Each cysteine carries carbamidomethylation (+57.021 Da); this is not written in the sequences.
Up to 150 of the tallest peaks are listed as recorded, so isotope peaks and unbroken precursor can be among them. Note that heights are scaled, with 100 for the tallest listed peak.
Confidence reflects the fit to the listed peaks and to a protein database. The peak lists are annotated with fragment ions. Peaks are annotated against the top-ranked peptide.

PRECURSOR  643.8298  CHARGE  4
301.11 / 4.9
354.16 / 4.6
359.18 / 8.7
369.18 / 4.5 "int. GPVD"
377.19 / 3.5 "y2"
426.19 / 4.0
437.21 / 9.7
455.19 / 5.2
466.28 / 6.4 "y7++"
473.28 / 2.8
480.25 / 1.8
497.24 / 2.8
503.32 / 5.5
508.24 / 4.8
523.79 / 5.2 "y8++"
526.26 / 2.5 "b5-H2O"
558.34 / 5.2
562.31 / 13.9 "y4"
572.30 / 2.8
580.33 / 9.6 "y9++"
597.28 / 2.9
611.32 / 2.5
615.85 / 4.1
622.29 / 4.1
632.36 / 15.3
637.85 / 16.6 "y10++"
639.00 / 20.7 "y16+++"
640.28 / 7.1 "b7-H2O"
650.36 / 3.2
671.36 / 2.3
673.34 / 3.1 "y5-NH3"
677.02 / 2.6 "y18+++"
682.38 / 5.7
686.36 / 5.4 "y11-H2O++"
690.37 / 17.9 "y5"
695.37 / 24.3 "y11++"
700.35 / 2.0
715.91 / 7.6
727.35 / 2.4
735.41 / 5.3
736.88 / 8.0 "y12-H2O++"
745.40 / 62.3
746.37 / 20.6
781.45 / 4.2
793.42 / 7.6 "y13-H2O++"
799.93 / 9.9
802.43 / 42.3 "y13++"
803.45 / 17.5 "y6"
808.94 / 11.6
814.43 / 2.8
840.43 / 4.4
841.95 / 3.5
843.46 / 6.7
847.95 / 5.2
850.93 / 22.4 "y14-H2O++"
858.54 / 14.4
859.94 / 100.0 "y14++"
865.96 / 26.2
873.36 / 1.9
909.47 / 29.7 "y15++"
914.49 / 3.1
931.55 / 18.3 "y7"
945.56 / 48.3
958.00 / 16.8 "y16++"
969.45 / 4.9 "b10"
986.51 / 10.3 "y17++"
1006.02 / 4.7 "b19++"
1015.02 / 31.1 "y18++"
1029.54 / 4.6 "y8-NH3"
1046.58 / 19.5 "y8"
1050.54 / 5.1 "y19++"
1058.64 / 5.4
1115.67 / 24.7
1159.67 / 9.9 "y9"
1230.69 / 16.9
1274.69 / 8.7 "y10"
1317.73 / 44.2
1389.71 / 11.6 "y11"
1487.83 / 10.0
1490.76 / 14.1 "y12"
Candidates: {"ELETAGGPVDLTDDLDKLQGKW(+15.99)R": "70%", "other": "30%"}
Neutral mass: 2571.290 Da

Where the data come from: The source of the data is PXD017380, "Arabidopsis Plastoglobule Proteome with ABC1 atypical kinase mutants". Sample from Arabidopsis thaliana. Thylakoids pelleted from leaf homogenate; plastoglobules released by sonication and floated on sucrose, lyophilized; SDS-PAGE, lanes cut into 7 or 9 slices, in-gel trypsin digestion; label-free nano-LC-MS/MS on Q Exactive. Recorded for this sample: strain: Col-0; time: 2.5 weeks growth; medium: soil, 16 hour photoperiod. The protease here was trypsin. The instrument in this experiment was Q Exactive.